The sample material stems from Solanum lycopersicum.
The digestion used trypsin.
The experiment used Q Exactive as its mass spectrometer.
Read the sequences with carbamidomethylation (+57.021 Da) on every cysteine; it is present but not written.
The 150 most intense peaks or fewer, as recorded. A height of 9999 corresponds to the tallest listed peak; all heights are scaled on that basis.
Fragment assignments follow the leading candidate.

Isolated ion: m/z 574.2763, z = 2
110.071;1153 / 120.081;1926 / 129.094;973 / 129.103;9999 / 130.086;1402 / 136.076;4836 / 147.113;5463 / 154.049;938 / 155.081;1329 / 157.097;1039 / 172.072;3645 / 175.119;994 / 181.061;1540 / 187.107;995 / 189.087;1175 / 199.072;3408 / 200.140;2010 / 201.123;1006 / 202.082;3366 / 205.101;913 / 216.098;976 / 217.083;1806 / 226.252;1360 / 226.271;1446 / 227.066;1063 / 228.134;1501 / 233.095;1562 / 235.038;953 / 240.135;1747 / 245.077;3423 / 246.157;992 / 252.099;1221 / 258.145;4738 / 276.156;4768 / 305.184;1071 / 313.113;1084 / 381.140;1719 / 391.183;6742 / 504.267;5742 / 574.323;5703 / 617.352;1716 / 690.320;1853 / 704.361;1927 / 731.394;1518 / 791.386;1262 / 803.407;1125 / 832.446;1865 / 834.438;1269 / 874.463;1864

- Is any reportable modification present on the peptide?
  No reportable modification.

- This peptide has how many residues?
  10 residues in total.

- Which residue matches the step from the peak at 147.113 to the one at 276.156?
  The spacing comes out at 129.043. That corresponds to glutamate (E), residue mass 129.043.

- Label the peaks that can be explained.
  129.103 (y(1)-18); 130.086 (y(1)-17); 147.113 (y(1)); 217.083 (a(2)); 227.066 (b(2)-18); 245.077 (b(2)); 258.145 (y(2)-18); 276.156 (y(2)); 391.183 (y(3)); 504.267 (y(4)); 617.352 (y(5)); 731.394 (y(6)); 832.446 (y(7))

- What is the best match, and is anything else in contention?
  EDATNLIDEK
Conf.: 0.99